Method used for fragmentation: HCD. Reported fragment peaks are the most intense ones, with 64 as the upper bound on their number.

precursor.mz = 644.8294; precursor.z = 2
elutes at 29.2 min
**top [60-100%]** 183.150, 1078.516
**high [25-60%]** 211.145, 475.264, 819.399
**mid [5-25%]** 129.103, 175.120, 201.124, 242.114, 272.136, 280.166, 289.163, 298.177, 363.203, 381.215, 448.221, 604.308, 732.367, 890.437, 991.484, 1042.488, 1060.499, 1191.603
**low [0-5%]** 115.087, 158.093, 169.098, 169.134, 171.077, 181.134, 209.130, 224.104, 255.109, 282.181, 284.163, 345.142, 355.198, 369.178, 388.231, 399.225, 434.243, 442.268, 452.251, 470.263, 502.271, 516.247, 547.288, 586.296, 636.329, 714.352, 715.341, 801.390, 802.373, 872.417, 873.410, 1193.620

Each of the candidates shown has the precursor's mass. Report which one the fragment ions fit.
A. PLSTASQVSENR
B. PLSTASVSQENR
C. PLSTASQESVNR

Selected: C, PLSTASQESVNR. Matched b and y ions by option: 13 for A, 12 for B and 15 for C.

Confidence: confident
Labelled peaks: y_1-NH3 (158.093), y_1 (175.120), a_2 (183.150), internal-LS (201.124), b_2 (211.145), y_2-NH3 (272.136), b_3-H2O (280.166), y_2 (289.163), b_3 (298.177), internal-SQE (345.142), b_4-H2O (381.215), y_3 (388.231), b_4 (399.225), a_5 (442.268), b_5-H2O (452.251), b_5 (470.263), y_4 (475.264), y_5-H2O (586.296), y_5 (604.308), y_6-H2O (714.352), y_6-NH3 (715.341), y_6 (732.367), y_7-H2O (801.390), y_7-NH3 (802.373), y_7 (819.399), y_8-H2O (872.417), y_8-NH3 (873.410), y_8 (890.437), y_9 (991.484), y_10-H2O (1060.499), y_10 (1078.516), y_11 (1191.603)